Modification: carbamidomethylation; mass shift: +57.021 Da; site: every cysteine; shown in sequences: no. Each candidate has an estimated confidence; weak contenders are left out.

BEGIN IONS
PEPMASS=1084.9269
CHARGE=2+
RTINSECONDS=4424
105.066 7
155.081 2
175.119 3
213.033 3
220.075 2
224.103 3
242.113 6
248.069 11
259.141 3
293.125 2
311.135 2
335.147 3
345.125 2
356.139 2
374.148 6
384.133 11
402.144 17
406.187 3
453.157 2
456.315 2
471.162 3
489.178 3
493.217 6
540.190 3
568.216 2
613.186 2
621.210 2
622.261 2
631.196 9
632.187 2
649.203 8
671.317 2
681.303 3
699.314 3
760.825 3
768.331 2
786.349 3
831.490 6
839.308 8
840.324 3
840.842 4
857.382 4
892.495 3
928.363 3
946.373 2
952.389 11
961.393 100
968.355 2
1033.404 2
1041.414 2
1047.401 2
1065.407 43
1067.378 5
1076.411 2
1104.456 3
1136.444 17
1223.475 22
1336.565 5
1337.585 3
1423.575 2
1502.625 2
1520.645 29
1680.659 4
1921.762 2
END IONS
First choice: SCPGSCPSLSAPEGCESACR (confidence 99%)
Monoisotopic mass: 2167.8391 Da
Intensity explained: 85%
Backbone bonds with an ion: 18 of 19
Protein match: IgGFc-binding protein (FCGBP, Q9Y6R7)
Neutral mass: 2167.839 Da
Order not fixed by the main ion series: G14-C15
Annotation: 961.39 y18++, 1065.41 y9, 1520.65 y14, 1223.48 y11, 1136.44 y10, 402.14 b4, 384.13 b4-H2O, 248.07 b2, 952.39 y18-H2O++, 631.20 b6-H2O, 839.31 y7, 649.20 b6, 242.11 int PGS, 493.22 y4, 374.15 a4, 1336.57 y12, 840.84 y15++, 1680.66 y15, 760.83 y14++, 335.15 y2, 406.19 y3, 175.12 y1, 1104.46 b11, 928.36 b9-H2O, 471.16 b5-H2O, 224.10 int PGS-H2O, 489.18 b5, 1423.58 y13, 946.37 b9, 155.08 int PG, 622.26 y5, 1041.41 y19++, 220.08 a2, 345.13 b3, 1502.63 y14-H2O, 621.21 a6, 1921.76 y18, 1076.41 prec-NH3++, 968.36 y8, 1033.40 b10, 1047.40 y9-H2O

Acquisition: Sample: Homo sapiens. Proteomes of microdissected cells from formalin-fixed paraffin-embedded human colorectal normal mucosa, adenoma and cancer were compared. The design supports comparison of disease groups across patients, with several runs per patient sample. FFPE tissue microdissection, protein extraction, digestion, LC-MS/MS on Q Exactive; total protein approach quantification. Sample details: material: colorectal tissue, microdissected cells (FFPE); clinical group: normal mucosa. The method of fragmentation was HCD.